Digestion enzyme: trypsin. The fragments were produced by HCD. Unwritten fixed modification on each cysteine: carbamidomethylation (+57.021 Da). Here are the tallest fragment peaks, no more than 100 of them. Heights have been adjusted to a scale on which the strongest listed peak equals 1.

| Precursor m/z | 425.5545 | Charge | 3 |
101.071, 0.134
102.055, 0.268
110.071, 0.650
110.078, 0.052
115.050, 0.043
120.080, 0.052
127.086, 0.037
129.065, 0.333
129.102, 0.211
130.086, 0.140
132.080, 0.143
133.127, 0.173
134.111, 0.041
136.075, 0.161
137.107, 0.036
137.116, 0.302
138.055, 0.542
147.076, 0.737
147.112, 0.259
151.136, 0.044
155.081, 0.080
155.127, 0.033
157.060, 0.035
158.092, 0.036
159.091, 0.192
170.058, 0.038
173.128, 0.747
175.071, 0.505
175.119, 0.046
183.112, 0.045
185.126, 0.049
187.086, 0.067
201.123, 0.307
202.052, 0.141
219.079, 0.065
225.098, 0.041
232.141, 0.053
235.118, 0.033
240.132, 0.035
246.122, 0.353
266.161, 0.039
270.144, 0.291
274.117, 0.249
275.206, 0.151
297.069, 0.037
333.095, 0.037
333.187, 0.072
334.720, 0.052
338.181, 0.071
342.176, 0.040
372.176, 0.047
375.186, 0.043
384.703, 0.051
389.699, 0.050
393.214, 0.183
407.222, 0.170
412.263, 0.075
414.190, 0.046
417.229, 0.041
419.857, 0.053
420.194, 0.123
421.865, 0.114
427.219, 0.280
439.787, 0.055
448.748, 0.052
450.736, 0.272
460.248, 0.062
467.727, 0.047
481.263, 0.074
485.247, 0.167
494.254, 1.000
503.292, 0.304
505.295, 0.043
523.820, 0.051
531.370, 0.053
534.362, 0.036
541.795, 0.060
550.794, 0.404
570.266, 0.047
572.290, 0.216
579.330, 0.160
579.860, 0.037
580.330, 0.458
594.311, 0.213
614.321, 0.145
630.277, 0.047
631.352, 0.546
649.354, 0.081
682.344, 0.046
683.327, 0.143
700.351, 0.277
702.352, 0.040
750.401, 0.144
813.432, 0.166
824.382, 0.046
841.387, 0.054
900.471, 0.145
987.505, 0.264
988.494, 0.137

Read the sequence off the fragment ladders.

A neutral mass of 1273.642 Da follows from the precursor at m/z 425.5545 with charge 3+.

We read the y series from the C-terminus, starting from water plus a proton (19.018):
y1 147.112: +128.094 = K
y2 275.206: +128.094 = K
y3 412.263: +137.057 = H
y4 572.290: +160.027 = C(+57.02)
y5 700.351: +128.061 = Q
y6 813.432: +113.081 = L/I
y7 900.471: +87.039 = S
y8 987.505: +87.034 = S
The last y ion falls 287.14 short of MH+, which corresponds to a gap, perhaps M + R, or T + W

b series from the N-terminal end, starting value H+ (1.007):
b2 175.071: +174.064 = tentatively S + S
b4 375.186: +200.115 = a gap, perhaps L/I + S, or T + V

The complement of y 987.505 lies 113.08 from b 175.071: L/I

Result: [gap 174.064]LSSLQCHKK, incomplete where a mass is shown. L stands for leucine or isoleucine, which have the same mass.

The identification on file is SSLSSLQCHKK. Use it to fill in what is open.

SS weighs 174.064, for the gap of 174.064.
Peptide mass: 1273.645 Da (calculated).

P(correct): 0.99
Fragment ions: {"494.254": "y8(2+)", "173.128": "internal SL-CO", "147.076": "a2", "110.071": "Imm-H", "175.071": "b2", "550.794": "y9(2+)", "201.123": "internal SL", "270.144": "b3-H2O", "700.351": "y5", "450.736": "y7(2+)", "987.505": "y8", "147.112": "y1", "572.290": "y4", "594.311": "y10(2+)", "129.102": "y1-H2O", "407.222": "y6(2+)", "485.247": "y8-H2O(2+)", "813.432": "y6", "275.206": "y2", "900.471": "y7", "683.327": "y5-NH3", "130.086": "y1-NH3", "101.071": "Imm-Q", "412.263": "y3", "541.795": "y9-H2O(2+)", "183.112": "internal SL-H2O", "375.186": "b4", "266.161": "internal HK", "157.060": "b2-H2O"}